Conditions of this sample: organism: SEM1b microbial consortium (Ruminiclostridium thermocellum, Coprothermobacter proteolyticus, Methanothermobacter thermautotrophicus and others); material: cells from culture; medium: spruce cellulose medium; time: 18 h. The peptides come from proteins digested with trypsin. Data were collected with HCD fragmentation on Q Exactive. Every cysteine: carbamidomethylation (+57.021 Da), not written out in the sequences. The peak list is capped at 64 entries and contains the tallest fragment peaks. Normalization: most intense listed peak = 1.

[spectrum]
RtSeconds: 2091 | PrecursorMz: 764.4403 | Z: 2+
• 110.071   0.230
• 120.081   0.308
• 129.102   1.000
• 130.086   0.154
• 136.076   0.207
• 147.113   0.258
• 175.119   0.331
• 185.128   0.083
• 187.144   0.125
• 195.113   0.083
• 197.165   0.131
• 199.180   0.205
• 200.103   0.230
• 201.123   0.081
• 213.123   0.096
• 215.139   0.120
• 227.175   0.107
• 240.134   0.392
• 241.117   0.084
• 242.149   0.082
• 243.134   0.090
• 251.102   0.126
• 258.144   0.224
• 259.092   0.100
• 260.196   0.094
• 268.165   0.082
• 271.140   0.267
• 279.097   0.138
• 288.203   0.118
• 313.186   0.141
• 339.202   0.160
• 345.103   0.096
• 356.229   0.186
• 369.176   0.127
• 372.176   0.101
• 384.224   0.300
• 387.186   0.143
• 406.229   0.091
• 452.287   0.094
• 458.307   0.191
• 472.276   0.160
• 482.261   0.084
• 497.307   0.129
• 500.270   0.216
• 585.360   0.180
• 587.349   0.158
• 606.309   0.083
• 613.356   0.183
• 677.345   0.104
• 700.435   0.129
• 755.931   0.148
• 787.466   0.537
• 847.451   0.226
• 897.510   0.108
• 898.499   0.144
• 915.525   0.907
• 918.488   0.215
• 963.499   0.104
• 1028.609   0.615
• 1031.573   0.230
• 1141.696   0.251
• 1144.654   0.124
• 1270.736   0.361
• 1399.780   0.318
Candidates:
#1 KEELIQSLEAVLR (almost certain, 99%)
Modified residues: none; Formula: C67H118N18O22; Monoisotopic mass: 1526.8668 Da; Error: -0.5 ppm; Matched intensity: 54%; Bond coverage: 11 of 12; Source protein: Beta sliding clamp (dnaN, B5Y6P1); Location: 7-19; Order not shown by the fragments: A10-V11
Ion assignments:
y1 175.119
internal LI-CO 199.180
internal SL 201.123
internal EL-CO 215.139
internal LI 227.175
b2-H2O 240.134
b2-NH3 241.117
internal IQ 242.149
internal EL 243.134
b2 258.144
internal EE 259.092
y2 288.203
b3-H2O 369.176
internal EEL 372.176
b3 387.186
y4 458.307
a4 472.276
b4-H2O 482.261
b4 500.270
a5 585.360
y5 587.349
b5 613.356
y6 700.435
parent-NH3^2+ 755.931
y7 787.466
y8-H2O 897.510
y8-NH3 898.499
y8 915.525
y9 1028.609
y10 1141.696
y11 1270.736
y12 1399.780